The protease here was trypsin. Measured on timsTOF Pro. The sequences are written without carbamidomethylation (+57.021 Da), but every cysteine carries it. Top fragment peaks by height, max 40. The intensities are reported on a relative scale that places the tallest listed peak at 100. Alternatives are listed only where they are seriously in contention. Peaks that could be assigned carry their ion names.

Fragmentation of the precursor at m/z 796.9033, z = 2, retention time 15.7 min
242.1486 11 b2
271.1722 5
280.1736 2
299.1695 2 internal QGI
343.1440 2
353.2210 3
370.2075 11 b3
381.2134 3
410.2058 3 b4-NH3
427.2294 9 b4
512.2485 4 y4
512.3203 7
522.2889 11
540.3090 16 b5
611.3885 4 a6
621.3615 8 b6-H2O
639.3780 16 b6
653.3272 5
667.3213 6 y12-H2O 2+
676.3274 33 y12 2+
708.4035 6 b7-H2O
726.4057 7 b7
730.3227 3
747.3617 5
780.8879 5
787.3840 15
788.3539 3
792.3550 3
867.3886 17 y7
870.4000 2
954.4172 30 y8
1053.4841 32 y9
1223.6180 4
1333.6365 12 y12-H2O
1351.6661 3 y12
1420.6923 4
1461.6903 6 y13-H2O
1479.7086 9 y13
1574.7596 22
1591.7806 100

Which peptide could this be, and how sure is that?
LQQGIVSPEEAYMK (confidence 0.99)